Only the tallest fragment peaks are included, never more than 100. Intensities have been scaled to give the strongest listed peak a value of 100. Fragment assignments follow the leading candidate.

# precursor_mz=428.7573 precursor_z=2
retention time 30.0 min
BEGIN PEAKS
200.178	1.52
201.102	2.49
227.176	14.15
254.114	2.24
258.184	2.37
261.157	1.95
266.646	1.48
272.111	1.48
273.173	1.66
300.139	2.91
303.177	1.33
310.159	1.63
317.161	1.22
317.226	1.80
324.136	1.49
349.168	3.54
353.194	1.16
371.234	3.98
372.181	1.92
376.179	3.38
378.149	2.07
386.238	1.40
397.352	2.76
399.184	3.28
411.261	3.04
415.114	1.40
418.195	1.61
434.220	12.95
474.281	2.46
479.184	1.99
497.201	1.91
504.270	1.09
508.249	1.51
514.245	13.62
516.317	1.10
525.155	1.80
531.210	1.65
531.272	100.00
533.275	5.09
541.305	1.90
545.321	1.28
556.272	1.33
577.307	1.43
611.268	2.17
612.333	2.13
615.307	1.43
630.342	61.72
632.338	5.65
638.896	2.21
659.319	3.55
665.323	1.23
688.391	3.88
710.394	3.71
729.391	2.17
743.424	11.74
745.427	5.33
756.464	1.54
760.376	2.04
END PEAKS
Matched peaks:
227.176  b2
300.139  int PMA
303.177  y3
434.220  y4
514.245  y5-NH3
531.272  y5
630.342  y6
743.424  y7
Top candidate: IIVPMAGR
Estimated confidence: 99%
Modifications: none; Molecular formula: C38H69N11O9S; Monoisotopic mass: 855.5000 Da; Error: +0.0 ppm; Matched intensity: 66%; Bond coverage: 5 of 7; Neutral mass: 855.500 Da; Order not shown by the fragments: A6-R8

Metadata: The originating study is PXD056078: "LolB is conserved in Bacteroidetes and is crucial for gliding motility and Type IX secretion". In terms of species, the sample is from Flavobacterium johnsoniae. Enzyme: trypsin. For these measurements the instrument was timsTOF Pro.